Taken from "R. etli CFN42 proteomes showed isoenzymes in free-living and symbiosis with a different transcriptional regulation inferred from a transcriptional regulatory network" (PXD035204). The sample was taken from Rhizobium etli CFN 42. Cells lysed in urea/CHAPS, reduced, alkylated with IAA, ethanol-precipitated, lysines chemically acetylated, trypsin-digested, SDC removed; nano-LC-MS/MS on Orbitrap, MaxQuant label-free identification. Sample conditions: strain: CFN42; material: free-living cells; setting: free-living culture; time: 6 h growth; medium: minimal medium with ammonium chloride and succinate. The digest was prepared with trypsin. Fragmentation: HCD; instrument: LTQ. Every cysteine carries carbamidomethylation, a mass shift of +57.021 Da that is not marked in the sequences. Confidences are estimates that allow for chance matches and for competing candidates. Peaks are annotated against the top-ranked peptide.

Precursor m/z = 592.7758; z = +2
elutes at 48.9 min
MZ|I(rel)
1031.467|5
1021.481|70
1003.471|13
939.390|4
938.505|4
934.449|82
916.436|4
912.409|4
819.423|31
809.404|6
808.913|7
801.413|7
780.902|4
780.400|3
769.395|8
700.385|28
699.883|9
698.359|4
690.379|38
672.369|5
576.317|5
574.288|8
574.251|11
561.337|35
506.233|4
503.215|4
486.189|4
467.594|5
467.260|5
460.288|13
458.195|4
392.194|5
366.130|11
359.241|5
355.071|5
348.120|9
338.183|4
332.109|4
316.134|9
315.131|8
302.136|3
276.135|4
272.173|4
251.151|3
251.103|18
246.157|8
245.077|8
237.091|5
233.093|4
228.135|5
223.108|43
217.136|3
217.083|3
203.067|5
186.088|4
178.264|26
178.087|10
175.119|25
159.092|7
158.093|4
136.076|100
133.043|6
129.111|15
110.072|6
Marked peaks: immonium Y at 136.076, y1-NH3 at 158.093, y1 at 175.119, int(SD) at 203.067, int(DE-CO) at 217.083, a2 at 223.108, b2-H2O at 233.093, int(DE) at 245.077, y2 at 246.157, b2 at 251.103, int(SDE) at 332.109, b3-H2O at 348.120, y3 at 359.241, b3 at 366.130, y4 at 460.288, y5 at 561.337, y6-H2O at 672.369, y6 at 690.379, y7-H2O at 801.413, y7 at 819.423, y8-H2O at 916.436, y8 at 934.449, b8 at 939.390, y9-H2O at 1003.471, y9 at 1021.481
Suggested sequence: YSDEETTLAR
P(correct): 0.99
Not ruled out: nothing close
Formula: C49H77N13O21
Calculated mass: 1183.5357 Da
Error: +1.1 ppm
Share of listed intensity explained: 68%
Bond coverage: 9 of 9
Source protein: Probable aminopeptidase protein (RHE_CH00280, Q2KDI3)
Taxon: Rhizobium etli
Order not fixed by the main ion series: none